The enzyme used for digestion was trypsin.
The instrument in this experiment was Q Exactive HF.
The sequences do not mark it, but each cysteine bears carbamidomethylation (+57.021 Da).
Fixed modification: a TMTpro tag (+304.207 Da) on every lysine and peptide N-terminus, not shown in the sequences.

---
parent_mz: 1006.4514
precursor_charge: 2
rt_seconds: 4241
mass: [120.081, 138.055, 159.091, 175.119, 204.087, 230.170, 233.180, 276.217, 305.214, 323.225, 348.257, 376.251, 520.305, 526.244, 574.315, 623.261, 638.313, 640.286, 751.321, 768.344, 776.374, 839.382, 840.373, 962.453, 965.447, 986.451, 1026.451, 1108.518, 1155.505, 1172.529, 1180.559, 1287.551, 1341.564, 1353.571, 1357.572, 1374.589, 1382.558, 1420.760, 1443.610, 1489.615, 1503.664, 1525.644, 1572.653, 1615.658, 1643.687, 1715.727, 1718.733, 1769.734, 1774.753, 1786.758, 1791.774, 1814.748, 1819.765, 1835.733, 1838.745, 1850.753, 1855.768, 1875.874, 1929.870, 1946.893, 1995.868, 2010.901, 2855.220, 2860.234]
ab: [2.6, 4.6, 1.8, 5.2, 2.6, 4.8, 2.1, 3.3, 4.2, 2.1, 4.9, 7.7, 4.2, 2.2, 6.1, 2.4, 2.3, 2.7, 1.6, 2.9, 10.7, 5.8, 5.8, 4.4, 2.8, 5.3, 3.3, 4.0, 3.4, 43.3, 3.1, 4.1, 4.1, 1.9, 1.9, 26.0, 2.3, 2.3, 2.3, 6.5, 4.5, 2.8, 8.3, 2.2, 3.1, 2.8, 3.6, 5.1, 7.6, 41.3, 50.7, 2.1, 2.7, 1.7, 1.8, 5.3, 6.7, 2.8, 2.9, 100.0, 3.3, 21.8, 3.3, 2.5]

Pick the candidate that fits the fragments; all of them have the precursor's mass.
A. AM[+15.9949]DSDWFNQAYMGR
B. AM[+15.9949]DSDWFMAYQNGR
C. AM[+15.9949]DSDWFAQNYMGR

C.

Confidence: near certain
Peak identities:
mz,ion
175.119,y1
526.244,y4
640.286,y5
768.344,y6
839.382,y7
986.451,y8
1172.529,y9
1287.551,y10
1374.589,y11
1489.615,y12
376.251,b1
638.313,b3
840.373,b5
1026.451,b6
623.261,y5-NH3
751.321,y6-NH3
1357.572,y11-NH3
1572.653,y13-CH4SO
574.315,b3-CH4SO
776.374,b5-CH4SO
962.453,b6-CH4SO
1155.505,b7-H2O
1180.559,b8-CH4SO
1819.765,b13-H2O
348.257,a1
120.081,immonium F
159.091,immonium W
305.214,intact tag